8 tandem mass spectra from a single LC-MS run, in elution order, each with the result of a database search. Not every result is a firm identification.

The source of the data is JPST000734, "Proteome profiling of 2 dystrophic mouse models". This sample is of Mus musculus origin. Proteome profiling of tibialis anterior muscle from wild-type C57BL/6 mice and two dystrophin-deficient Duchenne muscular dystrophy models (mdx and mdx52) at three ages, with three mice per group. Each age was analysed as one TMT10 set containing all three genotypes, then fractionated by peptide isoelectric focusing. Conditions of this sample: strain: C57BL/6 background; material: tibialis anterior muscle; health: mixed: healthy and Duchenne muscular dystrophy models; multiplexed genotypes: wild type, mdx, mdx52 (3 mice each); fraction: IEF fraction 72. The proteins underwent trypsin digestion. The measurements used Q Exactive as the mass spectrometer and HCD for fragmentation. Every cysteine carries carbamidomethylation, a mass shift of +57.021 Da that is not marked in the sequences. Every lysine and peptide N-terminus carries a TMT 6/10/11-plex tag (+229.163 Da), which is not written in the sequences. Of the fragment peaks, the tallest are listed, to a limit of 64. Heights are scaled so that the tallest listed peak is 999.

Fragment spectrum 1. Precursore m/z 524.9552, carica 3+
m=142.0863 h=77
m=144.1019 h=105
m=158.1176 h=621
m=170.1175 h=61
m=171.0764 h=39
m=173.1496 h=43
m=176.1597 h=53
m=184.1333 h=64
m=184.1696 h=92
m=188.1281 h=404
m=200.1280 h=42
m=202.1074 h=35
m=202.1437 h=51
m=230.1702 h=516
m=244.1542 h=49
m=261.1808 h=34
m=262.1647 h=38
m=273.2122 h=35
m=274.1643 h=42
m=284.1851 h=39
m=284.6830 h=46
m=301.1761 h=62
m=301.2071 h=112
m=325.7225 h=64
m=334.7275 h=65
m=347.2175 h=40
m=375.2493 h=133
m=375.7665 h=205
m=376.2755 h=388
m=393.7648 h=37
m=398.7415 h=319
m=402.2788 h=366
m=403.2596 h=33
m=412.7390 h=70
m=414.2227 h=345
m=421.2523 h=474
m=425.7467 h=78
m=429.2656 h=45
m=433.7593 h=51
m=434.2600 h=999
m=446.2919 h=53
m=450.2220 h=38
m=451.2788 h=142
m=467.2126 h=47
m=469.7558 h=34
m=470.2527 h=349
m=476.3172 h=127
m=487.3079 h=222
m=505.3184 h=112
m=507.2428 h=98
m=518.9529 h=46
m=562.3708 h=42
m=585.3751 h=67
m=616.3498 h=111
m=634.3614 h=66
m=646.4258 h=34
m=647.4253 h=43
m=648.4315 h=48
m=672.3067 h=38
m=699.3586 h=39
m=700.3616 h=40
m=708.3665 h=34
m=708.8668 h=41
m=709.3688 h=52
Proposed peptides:
- AQKDEEK + a calcium ion in place of two protons (+37.947 Da) (site open) [90%]
From protein: Tropomyosin alpha-1 chain (Tpm1, P58771)
Species: Mus musculus
Interpreted peaks:
- 230.1702: whole tag
- 244.1542: y2-H2O^2+
- 273.2122: a1
- 301.2071: b1
- 376.2755: y1
- 393.7648: b3^2+
- 429.2656: b2
- 470.2527: b4^2+
- 487.3079: y2-H2O
- 505.3184: y2
- 518.9529: precursor-H2O^3+
- 616.3498: y3-H2O
- 634.3614: y3

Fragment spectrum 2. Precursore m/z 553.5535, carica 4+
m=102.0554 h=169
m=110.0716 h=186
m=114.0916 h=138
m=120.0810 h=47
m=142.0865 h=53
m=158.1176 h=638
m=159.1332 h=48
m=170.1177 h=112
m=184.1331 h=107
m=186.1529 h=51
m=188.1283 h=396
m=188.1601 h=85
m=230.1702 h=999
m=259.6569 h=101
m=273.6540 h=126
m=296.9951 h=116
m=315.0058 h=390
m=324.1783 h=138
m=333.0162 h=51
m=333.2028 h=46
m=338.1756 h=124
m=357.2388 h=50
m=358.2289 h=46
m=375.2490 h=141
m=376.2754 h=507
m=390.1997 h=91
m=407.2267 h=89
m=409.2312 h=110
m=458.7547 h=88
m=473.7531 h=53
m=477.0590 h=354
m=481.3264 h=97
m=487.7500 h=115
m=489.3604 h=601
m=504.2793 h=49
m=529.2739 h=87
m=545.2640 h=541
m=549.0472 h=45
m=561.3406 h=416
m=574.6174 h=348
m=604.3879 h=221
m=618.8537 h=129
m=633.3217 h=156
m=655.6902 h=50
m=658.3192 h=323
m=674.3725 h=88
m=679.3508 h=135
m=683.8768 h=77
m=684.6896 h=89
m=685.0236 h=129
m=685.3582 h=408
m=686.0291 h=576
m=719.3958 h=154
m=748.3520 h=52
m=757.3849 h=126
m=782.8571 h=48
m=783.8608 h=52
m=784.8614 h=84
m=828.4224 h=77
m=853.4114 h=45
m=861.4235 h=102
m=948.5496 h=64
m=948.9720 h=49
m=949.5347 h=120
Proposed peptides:
- CREVAEN[Deamidated]CKDIK via the M+1 peak [90%]
From protein: Isocitrate dehydrogenase [NAD] subunit alpha, mitochondrial (Idh3a, Q9D6R2)
Species: Mus musculus
Interpreted peaks:
- 102.0554: immonium E
- 230.1702: whole tag
- 273.6540: b2^2+
- 338.1756: b3^2+
- 376.2754: y1
- 390.1997: b1
- 481.3264: y4^2+
- 487.7500: b6^2+
- 489.3604: y2
- 529.2739: b2-NH3
- 545.2640: b7^2+
- 549.0472: precursor-NH3^4+
- 561.3406: y5^2+
- 574.6174: b10^3+
- 604.3879: y3
- 618.8537: y6^2+
- 633.3217: int. N[Deamidated]CK
- 658.3192: b3-NH3
- 674.3725: y7-H2O^2+
- 748.3520: int. N[Deamidated]CKD
- 757.3849: b4-NH3
- 828.4224: b5-NH3
- 861.4235: b10^2+

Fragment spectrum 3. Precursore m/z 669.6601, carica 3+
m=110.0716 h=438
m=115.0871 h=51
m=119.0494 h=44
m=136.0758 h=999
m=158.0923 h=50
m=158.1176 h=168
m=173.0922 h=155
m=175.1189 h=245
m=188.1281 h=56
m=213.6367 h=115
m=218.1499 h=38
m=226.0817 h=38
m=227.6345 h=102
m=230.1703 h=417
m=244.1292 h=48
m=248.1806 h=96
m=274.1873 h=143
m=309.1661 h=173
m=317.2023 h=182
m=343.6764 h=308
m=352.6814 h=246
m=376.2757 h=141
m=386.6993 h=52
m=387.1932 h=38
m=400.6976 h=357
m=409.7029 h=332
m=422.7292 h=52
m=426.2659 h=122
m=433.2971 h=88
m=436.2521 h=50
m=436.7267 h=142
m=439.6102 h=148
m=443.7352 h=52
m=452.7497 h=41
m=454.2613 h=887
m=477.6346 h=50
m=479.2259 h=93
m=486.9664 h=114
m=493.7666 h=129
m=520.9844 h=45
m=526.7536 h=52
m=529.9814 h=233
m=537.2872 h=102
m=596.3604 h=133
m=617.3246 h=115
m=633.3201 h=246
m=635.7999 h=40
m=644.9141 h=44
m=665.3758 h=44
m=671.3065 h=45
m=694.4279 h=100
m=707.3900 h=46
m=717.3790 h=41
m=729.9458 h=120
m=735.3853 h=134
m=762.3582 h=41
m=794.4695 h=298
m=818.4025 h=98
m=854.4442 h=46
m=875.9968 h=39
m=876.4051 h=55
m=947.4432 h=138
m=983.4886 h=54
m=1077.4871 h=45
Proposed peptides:
- SHYSNIEANESEE[Methyl]VR [45%]
- SHYSNIEANESE[Methyl]EVR [45%]
The fragments leave the site open.
From protein: Calpain small subunit 1 (Capns1, O88456)
Species: Mus musculus
Interpreted peaks (first sequence):
- 110.0716: immonium H
- 136.0758: immonium Y
- 158.0923: y1-NH3
- 175.1189: y1
- 227.6345: b2^2+
- 230.1703: whole tag
- 274.1873: y2
- 309.1661: b3^2+
- 317.2023: b1
- 343.6764: b4-H2O^2+
- 352.6814: b4^2+
- 400.6976: b5-H2O^2+
- 409.7029: b5^2+
- 426.2659: a2
- 436.2521: b2-H2O
- 454.2613: b2
- 617.3246: b3
- 633.3201: y5
- 762.3582: y6
- 818.4025: b5
- 876.4051: y7
- 947.4432: y8

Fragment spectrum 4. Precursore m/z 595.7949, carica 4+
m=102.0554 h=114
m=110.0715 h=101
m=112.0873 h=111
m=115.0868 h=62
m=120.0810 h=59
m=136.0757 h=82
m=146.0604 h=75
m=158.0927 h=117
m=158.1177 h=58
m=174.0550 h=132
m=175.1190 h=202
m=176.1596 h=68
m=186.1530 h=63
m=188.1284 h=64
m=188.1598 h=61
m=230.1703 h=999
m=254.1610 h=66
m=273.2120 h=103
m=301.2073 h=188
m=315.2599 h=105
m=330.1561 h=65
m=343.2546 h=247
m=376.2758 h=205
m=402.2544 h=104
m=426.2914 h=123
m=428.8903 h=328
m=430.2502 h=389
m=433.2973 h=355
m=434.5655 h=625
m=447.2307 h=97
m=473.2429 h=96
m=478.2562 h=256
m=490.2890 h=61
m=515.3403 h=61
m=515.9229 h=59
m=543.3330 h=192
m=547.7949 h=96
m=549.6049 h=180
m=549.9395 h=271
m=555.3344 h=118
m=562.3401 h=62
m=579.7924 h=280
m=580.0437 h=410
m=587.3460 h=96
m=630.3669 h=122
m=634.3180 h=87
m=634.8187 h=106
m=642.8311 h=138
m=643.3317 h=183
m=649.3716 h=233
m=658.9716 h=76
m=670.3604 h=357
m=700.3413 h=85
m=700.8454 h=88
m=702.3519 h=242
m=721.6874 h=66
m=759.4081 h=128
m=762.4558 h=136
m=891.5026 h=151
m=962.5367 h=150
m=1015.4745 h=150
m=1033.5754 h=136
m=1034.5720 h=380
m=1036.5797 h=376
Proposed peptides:
- LM[Oxidation]EDTEDW[Trp->Kynurenin]RPRPGTGQSR [80%]
- something unlisted [20%]
Interpreted peaks:
- 102.0554: immonium E
- 112.0873: immonium R-NH3
- 158.0927: y1-NH3
- 175.1190: y1
- 230.1703: whole tag
- 315.2599: a1
- 343.2546: b1
- 426.2914: b2-CH4SO
- 434.5655: y11^3+
- 447.2307: y4
- 478.2562: y9^2+
- 490.2890: b2
- 515.9229: y13^3+
- 547.7949: y10-NH3^2+
- 549.6049: y14^3+
- 549.9395: y14^3+ isotope
- 555.3344: b3-CH4SO
- 579.7924: precursor-CH4SO^4+
- 580.0437: precursor-CH4SO^4+ isotope
- 642.8311: y11-NH3^2+
- 643.3317: y11-NH3^2+ isotope
- 670.3604: b4-CH4SO
- 700.3413: y12-NH3^2+
- 700.8454: y12-NH3^2+ isotope
- 702.3519: y7
- 1015.4745: b7-CH4SO

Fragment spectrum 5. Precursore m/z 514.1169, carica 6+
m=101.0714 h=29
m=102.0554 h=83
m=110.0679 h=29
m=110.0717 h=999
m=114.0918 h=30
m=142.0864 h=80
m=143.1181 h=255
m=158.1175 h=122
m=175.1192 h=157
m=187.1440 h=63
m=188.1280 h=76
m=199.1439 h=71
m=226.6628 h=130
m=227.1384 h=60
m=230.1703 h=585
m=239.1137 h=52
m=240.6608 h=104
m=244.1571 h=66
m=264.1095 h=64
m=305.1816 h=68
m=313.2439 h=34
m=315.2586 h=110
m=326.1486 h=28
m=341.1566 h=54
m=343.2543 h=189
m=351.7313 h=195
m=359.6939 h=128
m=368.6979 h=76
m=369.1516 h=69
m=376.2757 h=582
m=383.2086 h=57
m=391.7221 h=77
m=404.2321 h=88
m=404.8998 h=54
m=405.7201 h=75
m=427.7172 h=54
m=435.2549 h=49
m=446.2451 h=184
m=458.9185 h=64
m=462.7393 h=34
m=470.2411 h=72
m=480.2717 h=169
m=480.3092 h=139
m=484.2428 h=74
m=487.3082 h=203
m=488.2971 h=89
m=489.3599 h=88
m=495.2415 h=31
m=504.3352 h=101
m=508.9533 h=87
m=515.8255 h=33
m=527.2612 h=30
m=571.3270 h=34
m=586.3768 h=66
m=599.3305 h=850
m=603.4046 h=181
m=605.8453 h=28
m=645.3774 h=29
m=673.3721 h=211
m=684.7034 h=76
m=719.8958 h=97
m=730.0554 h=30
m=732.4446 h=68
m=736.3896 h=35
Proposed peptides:
- IHEEDKIDVQGGRDHLSDAQK via the M+2 peak [70%]
- something unlisted [30%]
Interpreted peaks:
- 101.0714: immonium Q
- 102.0554: immonium E
- 110.0717: immonium H
- 230.1703: whole tag
- 240.6608: b2^2+
- 244.1571: y2-NH3^2+
- 305.1816: b3^2+
- 315.2586: a1
- 343.2543: b1
- 376.2757: y1
- 404.2321: b6^3+
- 480.2717: b8^3+
- 480.3092: b2
- 487.3082: y2-NH3
- 504.3352: y2
- 586.3768: int. DKI
- 605.8453: b6^2+
- 673.3721: y4-NH3
- 719.8958: b8^2+
- 730.0554: b15^3+

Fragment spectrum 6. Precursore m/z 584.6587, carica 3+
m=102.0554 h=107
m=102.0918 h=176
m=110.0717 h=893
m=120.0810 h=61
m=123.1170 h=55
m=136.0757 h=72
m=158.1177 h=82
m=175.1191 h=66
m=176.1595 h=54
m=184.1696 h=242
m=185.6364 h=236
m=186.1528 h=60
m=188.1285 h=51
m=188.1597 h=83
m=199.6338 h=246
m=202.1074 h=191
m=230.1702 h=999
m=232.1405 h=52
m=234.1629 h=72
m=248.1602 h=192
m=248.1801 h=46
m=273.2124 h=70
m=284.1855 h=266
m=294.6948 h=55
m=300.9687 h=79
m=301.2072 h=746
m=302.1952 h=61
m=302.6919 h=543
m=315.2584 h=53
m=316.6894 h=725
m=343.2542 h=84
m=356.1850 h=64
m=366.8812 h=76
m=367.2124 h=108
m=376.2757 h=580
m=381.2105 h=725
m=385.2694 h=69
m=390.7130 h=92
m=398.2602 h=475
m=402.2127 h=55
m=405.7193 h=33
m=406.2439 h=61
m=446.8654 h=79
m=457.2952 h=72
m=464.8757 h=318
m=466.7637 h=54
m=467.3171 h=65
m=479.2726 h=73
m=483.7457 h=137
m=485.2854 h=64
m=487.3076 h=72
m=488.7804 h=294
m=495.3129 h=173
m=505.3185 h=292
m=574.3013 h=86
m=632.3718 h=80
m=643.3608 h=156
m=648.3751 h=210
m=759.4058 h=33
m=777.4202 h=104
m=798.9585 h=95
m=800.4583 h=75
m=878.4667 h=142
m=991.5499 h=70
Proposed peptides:
- APPHELTEE[Methyl]EK [90%]
From protein: Cytoplasmic dynein 1 intermediate chain 2 (Dync1i2, O88487)
Species: Mus musculus
Interpreted peaks:
- 102.0554: immonium E
- 110.0717: immonium H
- 230.1702: whole tag
- 273.2124: a1
- 301.2072: b1
- 316.6894: b4^2+
- 376.2757: y1
- 381.2105: b5^2+
- 398.2602: b2
- 467.3171: a3
- 479.2726: b7-H2O^2+
- 487.3076: y2-H2O
- 495.3129: b3
- 505.3185: y2
- 574.3013: int. PPHEL
- 632.3718: b4
- 648.3751: y3
- 759.4058: y4-H2O
- 777.4202: y4
- 878.4667: y5
- 991.5499: y6

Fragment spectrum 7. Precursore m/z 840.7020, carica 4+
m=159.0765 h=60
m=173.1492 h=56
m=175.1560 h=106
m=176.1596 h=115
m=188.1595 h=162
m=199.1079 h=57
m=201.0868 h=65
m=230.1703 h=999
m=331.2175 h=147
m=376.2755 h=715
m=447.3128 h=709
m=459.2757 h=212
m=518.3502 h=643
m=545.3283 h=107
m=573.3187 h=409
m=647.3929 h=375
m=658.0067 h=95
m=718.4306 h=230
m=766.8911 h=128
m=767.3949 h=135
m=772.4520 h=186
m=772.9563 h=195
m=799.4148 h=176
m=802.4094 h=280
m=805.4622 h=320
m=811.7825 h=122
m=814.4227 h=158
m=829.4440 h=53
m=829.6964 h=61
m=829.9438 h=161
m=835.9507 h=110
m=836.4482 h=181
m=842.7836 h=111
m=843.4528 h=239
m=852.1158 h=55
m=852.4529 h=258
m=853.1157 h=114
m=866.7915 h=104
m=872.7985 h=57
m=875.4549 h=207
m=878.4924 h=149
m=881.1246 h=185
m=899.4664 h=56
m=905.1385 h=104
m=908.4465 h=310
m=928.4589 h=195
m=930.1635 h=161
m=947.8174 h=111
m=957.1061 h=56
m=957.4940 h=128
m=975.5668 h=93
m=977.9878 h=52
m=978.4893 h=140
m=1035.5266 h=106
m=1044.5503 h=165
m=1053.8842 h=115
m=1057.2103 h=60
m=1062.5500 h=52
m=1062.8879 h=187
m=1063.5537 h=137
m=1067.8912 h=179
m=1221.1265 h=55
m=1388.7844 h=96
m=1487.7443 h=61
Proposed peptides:
- TQNPEESCKAPDRIPTTGISAEAAK via the M+1 peak [99%]
From protein: Myosin XVIIIb (Myo18b, E9PV66)
Species: Mus musculus
Interpreted peaks:
- 159.0765: int. TG
- 199.1079: int. PT
- 201.0868: int. AE
- 230.1703: whole tag
- 331.2175: b1
- 376.2755: y1
- 447.3128: y2
- 459.2757: b2
- 518.3502: y3
- 545.3283: a3
- 573.3187: b3
- 647.3929: y4
- 658.0067: b13^3+
- 718.4306: y5
- 766.8911: b9^2+
- 767.3949: b9^2+ isotope
- 772.4520: y13^2+
- 772.9563: y13^2+ isotope
- 799.4148: b5
- 802.4094: b10^2+
- 805.4622: y6
- 814.4227: b18^3+
- 835.9507: precursor-H2O^4+
- 852.1158: b19^3+
- 852.4529: b19^3+ isotope
- 878.4924: y15^2+
- 881.1246: b20^3+
- 908.4465: b12^2+
- 928.4589: b6
- 947.8174: b22^3+
- 975.5668: y8
- 977.9878: b13-NH3^2+
- 978.4893: b13-NH3^2+ isotope
- 1221.1265: b18^2+

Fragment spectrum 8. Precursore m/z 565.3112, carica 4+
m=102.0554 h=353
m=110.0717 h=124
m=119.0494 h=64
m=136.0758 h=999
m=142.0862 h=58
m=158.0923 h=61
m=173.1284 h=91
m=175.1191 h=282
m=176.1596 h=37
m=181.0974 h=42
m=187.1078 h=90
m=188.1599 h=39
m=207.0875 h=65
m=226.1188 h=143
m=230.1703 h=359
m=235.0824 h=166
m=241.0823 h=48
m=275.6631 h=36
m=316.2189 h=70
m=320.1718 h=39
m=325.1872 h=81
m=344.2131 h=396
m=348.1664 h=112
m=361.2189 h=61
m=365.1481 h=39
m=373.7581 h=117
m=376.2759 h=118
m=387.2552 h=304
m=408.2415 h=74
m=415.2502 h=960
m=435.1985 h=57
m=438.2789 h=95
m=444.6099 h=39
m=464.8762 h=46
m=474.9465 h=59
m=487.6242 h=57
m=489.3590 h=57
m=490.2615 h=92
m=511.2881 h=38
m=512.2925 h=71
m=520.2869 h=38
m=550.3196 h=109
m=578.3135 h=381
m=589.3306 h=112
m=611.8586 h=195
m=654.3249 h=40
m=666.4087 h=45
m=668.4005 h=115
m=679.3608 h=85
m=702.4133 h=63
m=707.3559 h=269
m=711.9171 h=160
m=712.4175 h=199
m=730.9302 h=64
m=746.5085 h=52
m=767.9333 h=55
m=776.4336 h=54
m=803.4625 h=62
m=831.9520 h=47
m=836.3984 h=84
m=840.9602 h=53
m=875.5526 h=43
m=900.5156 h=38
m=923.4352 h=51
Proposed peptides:
- NAYEESLD[Dehydrated]HLETLKR [85%]
- something unlisted [15%]
From protein: Myosin-1 (Myh1, Q5SX40)
Species: Mus musculus
Interpreted peaks:
- 102.0554: immonium E
- 110.0717: immonium H
- 136.0758: immonium Y
- 158.0923: y1-NH3
- 175.1191: y1
- 207.0875: int. D[Dehydrated]H-CO
- 230.1703: whole tag
- 235.0824: int. D[Dehydrated]H
- 316.2189: a1
- 344.2131: b1
- 348.1664: int. LD[Dehydrated]H
- 373.7581: y4^2+
- 387.2552: a2
- 408.2415: y8^3+
- 415.2502: b2
- 435.1985: int. SLD[Dehydrated]H
- 438.2789: y5^2+
- 474.9465: y10^3+
- 550.3196: a3
- 578.3135: b3
- 611.8586: y8^2+
- 668.4005: y9^2+
- 679.3608: a4
- 707.3559: b4
- 711.9171: y10^2+
- 712.4175: y10^2+ isotope
- 746.5085: y4
- 776.4336: y11^2+
- 831.9520: y12-H2O^2+
- 836.3984: b5
- 840.9602: y12^2+
- 875.5526: y5
- 923.4352: b6